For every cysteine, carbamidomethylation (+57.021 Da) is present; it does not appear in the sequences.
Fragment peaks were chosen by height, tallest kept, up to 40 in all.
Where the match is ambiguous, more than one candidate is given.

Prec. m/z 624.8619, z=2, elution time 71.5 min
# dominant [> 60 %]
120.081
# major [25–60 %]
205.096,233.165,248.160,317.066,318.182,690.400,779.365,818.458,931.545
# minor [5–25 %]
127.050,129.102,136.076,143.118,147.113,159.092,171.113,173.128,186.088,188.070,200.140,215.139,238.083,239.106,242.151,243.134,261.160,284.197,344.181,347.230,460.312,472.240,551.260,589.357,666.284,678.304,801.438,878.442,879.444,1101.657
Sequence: FGILQTELVTK 0.99
Modified residues: none
Formula: C58H97N13O17
Calculated mass: 1247.7125 Da
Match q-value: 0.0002
Protein match: Tyrosine-protein kinase Yes (YES1, P07947)
Position in protein: 458-468
Neutral mass: 1247.709 Da
Termini: one end was not made by the enzyme
Residues whose order the peaks leave open: none
Labelled peaks: 120.081 imm(F); 129.102 y(1)-H2O; 143.118 internal GI-CO; 147.113 y(1); 171.113 internal GI; 205.096 b(2); 215.139 internal EL-CO; 242.151 internal LQ; 243.134 internal EL; 248.160 y(2); 284.197 internal GIL; 318.182 b(3); 344.181 internal TEL; 347.230 y(3); 460.312 y(4); 472.240 internal LQTE; 589.357 y(5); 690.400 y(6); 801.438 y(7)-NH3; 818.458 y(7); 931.545 y(8); 1101.657 y(10)

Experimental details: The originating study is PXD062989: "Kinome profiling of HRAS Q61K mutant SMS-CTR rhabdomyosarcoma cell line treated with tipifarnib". The sample is from Homo sapiens. Sample details: strain: SMS-CTR; material: rhabdomyosarcoma cell line; genotype: HRAS Q61K mutant; extract: multiplexed kinase inhibitor bead enrichment. The digesting enzyme was trypsin. Mass spectrometer Q Exactive HF, fragmentation HCD.